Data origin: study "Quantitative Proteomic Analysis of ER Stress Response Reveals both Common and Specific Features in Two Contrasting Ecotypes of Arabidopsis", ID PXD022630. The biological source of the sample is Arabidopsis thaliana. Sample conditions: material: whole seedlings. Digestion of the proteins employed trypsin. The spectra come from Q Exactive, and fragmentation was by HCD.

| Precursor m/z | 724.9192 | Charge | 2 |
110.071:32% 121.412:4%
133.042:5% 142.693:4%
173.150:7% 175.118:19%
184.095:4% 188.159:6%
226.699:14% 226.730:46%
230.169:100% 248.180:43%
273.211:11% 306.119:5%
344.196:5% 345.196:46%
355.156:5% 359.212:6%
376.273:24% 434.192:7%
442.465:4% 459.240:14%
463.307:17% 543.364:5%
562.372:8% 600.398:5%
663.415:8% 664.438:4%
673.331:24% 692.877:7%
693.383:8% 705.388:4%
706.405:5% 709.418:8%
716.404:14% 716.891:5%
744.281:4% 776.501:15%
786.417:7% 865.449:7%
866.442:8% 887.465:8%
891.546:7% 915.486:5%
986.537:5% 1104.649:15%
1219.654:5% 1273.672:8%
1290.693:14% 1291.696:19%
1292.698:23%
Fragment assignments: 376.273: y1 +K(+229.16) | 463.307: y2 +S | 562.372: y3 +V | 663.415: y4 +T | 776.501: y5 +L | 891.546: y6 +D | 1104.649: y8 +NV | 345.196: b1 +(+229.16)-N(+0.98) | 459.240: b2 +N | 673.331: b4 +VD | 786.417: b5 +L | 887.465: b6 +T | 986.537: b7 +V | 716.404: parent-NH3 2+ | 230.169: intact tag
Hits: {"(+229.16)-N(+0.98)NVDLTVSK(+229.16)": "98%"}
Mods: a TMT 6/10/11-plex tag on the N-terminus, deamidation on N1 and a TMT 6/10/11-plex tag on K9 | Chemical formula: C57[13C]8H111N13[15N]2O21 | Neutral mass: 1447.824 Da | Order taken from the database: none